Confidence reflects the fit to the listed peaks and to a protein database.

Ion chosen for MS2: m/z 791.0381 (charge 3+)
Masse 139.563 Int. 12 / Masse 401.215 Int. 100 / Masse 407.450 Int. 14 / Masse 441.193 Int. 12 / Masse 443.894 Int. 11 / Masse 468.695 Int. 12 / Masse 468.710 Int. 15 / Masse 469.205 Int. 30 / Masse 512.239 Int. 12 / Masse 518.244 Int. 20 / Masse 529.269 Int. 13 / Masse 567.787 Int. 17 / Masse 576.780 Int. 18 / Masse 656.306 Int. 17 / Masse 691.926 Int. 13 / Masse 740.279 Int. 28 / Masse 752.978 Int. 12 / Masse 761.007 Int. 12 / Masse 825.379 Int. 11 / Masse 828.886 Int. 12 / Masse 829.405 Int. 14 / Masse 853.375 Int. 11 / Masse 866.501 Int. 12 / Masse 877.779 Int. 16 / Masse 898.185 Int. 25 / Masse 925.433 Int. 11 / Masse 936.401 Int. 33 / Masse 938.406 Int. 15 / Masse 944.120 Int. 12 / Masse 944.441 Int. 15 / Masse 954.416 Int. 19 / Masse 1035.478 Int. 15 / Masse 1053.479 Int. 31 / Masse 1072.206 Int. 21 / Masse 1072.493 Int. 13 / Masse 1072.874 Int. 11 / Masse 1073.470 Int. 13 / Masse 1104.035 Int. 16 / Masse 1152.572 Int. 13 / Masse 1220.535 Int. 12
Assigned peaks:
401.215 y3
468.710 b8-H2O 2+
512.239 y4-NH3
518.244 b9-H2O 2+
529.269 y4
576.780 b10 2+
740.279 b6
825.379 a7
828.886 b14 2+
829.405 y6
853.375 b7
925.433 y7-H2O
936.401 b8-H2O
954.416 b8
1035.478 b9-H2O
1053.479 b9
1072.493 y8
1152.572 b10
Candidates: {"DVH[+57.0215]EDSLTVVFENNWQPER": "30%", "[+57.0215]-DVHEDSLTVVFENNWQPER": "15%", "DVHED[+57.0215]SLTVVFENNWQPER": "5%", "D[+57.0215]VHEDSLTVVFENNWQPER": "5%", "another sequence or form": "45%"}
Positional isomers that this scan does not fully resolve.
Observed mass: 2370.092 Da

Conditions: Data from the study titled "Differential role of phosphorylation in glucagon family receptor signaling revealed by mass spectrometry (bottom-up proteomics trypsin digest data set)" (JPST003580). The sample derives from Homo sapiens. The study asks which C-terminal tail residues of glucagon-family class B1 GPCRs (GCGR, GIPR, GLP-1R) become phosphorylated after agonist stimulation. In this bottom-up dataset, HEK293-derived cells transiently expressing FLAG-tagged GCGR or GIPR were stimulated for 10 min with 1 µM native peptide agonist or DMSO vehicle. In a further GCGR experiment, cells were treated with a biotinylated agonist or antagonist and the receptor was enriched on streptavidin. Receptors were immunoprecipitated or enriched and digested with trypsin for phosphopeptide quantification. Experimental condition: strain: FreeStyle 293-F; material: cells; treatment: biotinylated GCGR antagonist; dose: 1 µM; time: 10 min. Proteolysis was carried out with trypsin.